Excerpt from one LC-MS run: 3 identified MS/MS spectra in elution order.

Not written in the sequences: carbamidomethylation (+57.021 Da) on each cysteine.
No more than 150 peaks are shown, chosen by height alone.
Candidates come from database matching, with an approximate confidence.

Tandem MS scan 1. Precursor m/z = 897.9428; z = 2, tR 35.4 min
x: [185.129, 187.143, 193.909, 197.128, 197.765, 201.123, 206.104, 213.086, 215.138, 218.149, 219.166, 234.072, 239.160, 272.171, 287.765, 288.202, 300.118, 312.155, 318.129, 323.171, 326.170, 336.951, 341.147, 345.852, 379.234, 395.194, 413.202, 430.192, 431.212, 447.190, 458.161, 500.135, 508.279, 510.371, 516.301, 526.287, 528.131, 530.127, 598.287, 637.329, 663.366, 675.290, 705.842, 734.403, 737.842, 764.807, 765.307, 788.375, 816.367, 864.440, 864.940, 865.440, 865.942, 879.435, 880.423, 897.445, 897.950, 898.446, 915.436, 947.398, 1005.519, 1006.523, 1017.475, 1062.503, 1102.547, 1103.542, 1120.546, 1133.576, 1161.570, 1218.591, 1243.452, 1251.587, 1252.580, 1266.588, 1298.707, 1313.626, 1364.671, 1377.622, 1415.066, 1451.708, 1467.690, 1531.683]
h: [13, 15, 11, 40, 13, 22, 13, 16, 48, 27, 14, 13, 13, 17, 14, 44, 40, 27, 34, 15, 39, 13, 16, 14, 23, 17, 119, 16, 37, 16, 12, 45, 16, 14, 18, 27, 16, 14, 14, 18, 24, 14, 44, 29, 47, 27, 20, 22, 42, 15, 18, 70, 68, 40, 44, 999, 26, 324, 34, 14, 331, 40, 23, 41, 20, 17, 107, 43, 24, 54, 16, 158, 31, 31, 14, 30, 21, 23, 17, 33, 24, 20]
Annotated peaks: 218.149 = y2 +AK, 663.366 = y7, 734.403 = y8 +A, 1005.519 = y11 +PSS, 1120.546 = y12 +D, 1251.587 = y13 +M, 1364.671 = y14 +I, 1451.708 = y15 +S, 215.138 = b2 +IT, 431.212 = b4 +ES, 201.123 = y2-NH3, 197.128 = b2-H2O, 326.170 = b3-H2O, 413.202 = b4-H2O, 526.287 = b5-H2O, 187.143 = a2, 185.129 = int. AI, 213.086 = int. DP, 300.118 = int. DPS, 318.129 = int. TES, 430.192 = int. PSSAS, 447.190 = int. SIMD, 1006.523 = y11 M+1, 1252.580 = y13 M+1
Possible identities:
  ITESIMDPSSASSSAIAK, 99%
Intensity explained: 32% | Cleavages seen: 9 of 17

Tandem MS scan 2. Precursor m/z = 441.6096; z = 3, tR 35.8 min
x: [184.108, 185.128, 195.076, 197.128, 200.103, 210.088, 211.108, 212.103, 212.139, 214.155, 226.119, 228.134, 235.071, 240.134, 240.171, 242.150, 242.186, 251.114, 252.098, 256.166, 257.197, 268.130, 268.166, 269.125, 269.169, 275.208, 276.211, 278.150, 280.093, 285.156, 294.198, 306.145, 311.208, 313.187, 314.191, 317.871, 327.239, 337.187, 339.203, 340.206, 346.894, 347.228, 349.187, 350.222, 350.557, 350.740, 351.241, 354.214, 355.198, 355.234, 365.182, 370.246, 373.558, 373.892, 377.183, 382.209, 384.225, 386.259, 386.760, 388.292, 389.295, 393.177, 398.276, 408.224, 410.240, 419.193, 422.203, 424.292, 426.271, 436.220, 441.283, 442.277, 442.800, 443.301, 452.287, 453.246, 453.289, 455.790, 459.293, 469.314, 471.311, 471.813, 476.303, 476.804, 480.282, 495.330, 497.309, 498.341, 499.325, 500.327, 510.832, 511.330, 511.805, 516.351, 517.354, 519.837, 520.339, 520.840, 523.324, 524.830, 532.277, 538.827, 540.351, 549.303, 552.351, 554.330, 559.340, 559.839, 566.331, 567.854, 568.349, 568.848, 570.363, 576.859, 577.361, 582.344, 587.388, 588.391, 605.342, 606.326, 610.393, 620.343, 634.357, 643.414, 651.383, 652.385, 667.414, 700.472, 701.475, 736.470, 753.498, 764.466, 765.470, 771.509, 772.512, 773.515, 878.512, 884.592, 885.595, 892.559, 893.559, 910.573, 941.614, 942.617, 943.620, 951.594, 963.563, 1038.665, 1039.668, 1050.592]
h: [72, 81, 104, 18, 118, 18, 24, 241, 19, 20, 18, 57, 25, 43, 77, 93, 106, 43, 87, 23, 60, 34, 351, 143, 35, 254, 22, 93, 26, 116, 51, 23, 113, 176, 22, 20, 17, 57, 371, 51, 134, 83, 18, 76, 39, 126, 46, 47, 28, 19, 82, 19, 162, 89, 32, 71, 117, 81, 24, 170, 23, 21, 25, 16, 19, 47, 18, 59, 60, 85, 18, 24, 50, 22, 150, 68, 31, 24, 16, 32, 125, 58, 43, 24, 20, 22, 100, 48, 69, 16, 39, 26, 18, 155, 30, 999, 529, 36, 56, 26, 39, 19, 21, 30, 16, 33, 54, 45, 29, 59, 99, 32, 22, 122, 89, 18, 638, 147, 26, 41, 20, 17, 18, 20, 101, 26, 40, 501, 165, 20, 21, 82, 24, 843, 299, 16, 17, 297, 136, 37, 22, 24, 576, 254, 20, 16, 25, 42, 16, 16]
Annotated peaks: 275.208 = y2 +KK, 388.292 = y3 +I, 516.351 = y4 +Q, 587.388 = y5 +A, 294.198 = y5++, 700.472 = y6 +I, 350.740 = y6++, 771.509 = y7 +A, 386.259 = y7++, 884.592 = y8 +L, 941.614 = y9 +G, 471.311 = y9++, 1038.665 = y10 +P, 519.837 = y10++, 346.894 = y10+++, 576.859 = y11++ +N, 285.156 = b3 +GLN, 382.209 = b4 +P, 257.197 = y2-H2O, 498.341 = y4-H2O, 499.325 = y4-NH3, 570.363 = y5-NH3, 568.349 = y11-NH3++, 268.130 = b3-NH3, 365.182 = b4-NH3, 422.203 = b5-NH3, 605.342 = b7-H2O, 606.326 = b7-NH3, 354.214 = a4, 184.108 = int. NP-CO, 185.128 = int. LA, 200.103 = int. AQ, 212.103 = int. NP, 214.155 = int. QI-CO, 228.134 = int. LN, 242.150 = int. QI, 242.186 = int. IK, 256.166 = int. AIA, 268.166 = int. PGL, 269.125 = int. NPG, 313.187 = int. IAQ, 339.203 = int. PGLA, 355.234 = int. GLAI, 370.246 = int. QIK, 384.225 = int. AIAQ, 426.271 = int. IAQI, 441.283 = int. AQIK, 452.287 = int. PGLAI, 523.324 = int. PGLAIA, 269.169 = int. PGL M+1, 276.211 = y2 M+1, 314.191 = int. IAQ M+1, 340.206 = int. PGLA M+1, 347.228 = y10+++ M+1, 351.241 = y6++ M+1, 386.760 = y7++ M+1, 389.295 = y3 M+1, 453.289 = int. PGLAI M+1, 471.813 = y9++ M+1, 500.327 = y4-NH3 M+1, 517.354 = y4 M+1, 520.339 = y10++ M+1, 520.840 = y10++ M+2, 568.848 = y11-NH3++ M+1, 577.361 = y11++ M+1, 588.391 = y5 M+1, 701.475 = y6 M+1, 772.512 = y7 M+1, 773.515 = y7 M+2, 885.595 = y8 M+1, 942.617 = y9 M+1, 943.620 = y9 M+2, 1039.668 = y10 M+1
Possible identities:
  GLNPGLAIAQIKK, 99%
Intensity explained: 77% | Cleavages seen: 10 of 12

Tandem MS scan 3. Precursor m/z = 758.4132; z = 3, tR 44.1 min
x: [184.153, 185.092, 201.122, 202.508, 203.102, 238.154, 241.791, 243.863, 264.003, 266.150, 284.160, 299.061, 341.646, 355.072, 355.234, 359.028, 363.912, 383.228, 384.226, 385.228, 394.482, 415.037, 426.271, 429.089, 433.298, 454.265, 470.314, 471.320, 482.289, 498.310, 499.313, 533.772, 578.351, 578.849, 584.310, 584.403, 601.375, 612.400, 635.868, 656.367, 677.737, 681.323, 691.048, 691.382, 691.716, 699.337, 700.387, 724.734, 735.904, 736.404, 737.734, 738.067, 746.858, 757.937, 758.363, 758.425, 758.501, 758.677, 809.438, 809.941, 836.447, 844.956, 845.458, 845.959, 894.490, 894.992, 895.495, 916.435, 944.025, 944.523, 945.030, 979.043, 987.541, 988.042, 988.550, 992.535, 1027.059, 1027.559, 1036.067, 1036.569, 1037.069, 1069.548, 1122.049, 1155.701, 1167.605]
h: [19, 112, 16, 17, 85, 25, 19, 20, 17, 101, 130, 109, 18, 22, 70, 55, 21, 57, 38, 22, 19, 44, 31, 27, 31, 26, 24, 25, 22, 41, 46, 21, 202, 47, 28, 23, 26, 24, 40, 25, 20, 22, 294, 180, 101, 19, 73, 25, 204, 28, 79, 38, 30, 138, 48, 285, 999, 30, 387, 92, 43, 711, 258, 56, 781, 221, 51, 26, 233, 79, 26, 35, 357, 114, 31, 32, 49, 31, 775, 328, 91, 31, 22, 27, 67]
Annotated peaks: 601.375 = y6, 1155.701 = y11, 578.351 = y11++, 635.868 = y12++ +D, 700.387 = y13++ +E, 735.904 = y14++ +A, 809.438 = y15++ +F, 844.956 = y16++ +A, 894.490 = y17++ +V, 944.025 = y18++ +V, 987.541 = y19++ +S, 1036.067 = y20++ +P, 691.048 = y20+++, 724.734 = y21+++ +T, 203.102 = b2 +TT, 656.367 = b7, 836.447 = y16-NH3++, 1027.059 = y20-H2O++, 185.092 = b2-H2O, 266.150 = int. PSV-H2O, 284.160 = int. PSV, 383.228 = int. PSVV, 454.265 = int. PSVVA, 578.849 = y11++ M+1, 691.382 = y20+++ M+1, 691.716 = y20+++ M+2, 736.404 = y14++ M+1, 809.941 = y15++ M+1, 845.458 = y16++ M+1, 845.959 = y16++ M+2, 894.992 = y17++ M+1, 895.495 = y17++ M+2, 944.523 = y18++ M+1, 945.030 = y18++ M+2, 988.042 = y19++ M+1, 988.550 = y19++ M+2, 1027.559 = y20-H2O++ M+1, 1036.569 = y20++ M+1, 1037.069 = y20++ M+2
Possible identities:
  TTPSVVAFAEDGERLVGVAAKR, 99%
Intensity explained: 70% | Cleavages seen: 12 of 21

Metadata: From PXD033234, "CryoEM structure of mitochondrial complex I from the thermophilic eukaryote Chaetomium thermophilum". In terms of species, the sample is from Thermochaetoides thermophila. Recorded for this sample: material: purified mitochondrial complex I. Protein digestion was performed with trypsin. The mass spectrometer used was Orbitrap Fusion Lumos, with HCD as the fragmentation method.